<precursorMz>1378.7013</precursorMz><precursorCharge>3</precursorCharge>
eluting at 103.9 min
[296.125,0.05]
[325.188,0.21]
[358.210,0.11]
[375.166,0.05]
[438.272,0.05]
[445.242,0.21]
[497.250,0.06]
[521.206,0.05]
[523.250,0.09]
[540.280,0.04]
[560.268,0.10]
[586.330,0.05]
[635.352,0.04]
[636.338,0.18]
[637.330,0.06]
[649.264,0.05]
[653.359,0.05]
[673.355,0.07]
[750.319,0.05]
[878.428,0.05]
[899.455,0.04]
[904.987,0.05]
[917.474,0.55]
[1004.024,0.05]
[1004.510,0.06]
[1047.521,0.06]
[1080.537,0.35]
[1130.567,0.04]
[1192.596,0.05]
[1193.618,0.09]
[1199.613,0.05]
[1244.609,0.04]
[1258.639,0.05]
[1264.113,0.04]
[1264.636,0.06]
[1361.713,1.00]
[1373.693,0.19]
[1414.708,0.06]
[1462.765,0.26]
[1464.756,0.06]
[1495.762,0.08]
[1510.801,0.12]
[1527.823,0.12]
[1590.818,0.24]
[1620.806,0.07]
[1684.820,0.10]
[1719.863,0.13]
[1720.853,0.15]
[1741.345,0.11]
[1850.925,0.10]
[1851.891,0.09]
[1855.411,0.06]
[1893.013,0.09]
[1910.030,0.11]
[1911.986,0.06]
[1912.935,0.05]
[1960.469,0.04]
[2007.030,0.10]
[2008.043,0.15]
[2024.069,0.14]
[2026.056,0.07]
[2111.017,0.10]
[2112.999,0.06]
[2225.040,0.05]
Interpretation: QSPLNINGASYLRLPWVNPYMEGATPAIYPFLDSPNK (confidence 99%)
PTMs: none
Calculated monoisotopic mass: 4133.0721 Da
Precursor mass error: +2.4 ppm
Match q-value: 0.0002
Source protein: BCL-6 corepressor (Bcor, Q8CGN4)
Protein positions: 176-212
Species: Mus musculus
Measured neutral mass: 4133.082 Da
Residues the ladder does not order: Q1-N5, N7-L12, R13-L14, P15-V17, P19-Y20, G23-A24, P30-F31, P35-K37
Ions assigned: 296.13 b3-NH3, 325.19 internal PLN, 358.21 y3, 375.17 internal NPY, 438.27 internal PLNI, 445.24 y4, 497.25 internal PWVN, 521.21 internal PYME, 523.25 b5-NH3, 540.28 b5, 560.27 y5, 635.35 b6-H2O, 636.34 b6-NH3, 649.26 internal PYMEGA, 653.36 b6, 673.36 y6, 878.43 b9-NH3, 899.46 y8-H2O, 917.47 y8, 1004.02 b18-NH3++, 1080.54 y9, 1193.62 y10, 1199.61 b21-NH3++, 1258.64 b12, 1264.11 b22-NH3++, 1264.64 y11, 1361.71 y12, 1462.77 y13, 1510.80 b14-NH3, 1527.82 b14, 1590.82 y15, 1719.86 y16, 1720.85 y16 13C, 1741.35 y31++, 1850.93 y17, 1893.01 b17-NH3, 1910.03 b17, 2007.03 b18-NH3, 2008.04 b18-NH3 13C, 2024.07 b18, 2111.02 y19, 2225.04 y20

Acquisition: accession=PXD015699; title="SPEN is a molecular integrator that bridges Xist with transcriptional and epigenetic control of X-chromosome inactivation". Sampled organism(s): Mus musculus. Sample details: material: nuclear extract; extract: GFP-trap immunoprecipitate. Proteins were digested with trypsin. Peptides were fragmented with HCD and the spectra were recorded on Q Exactive HF-X.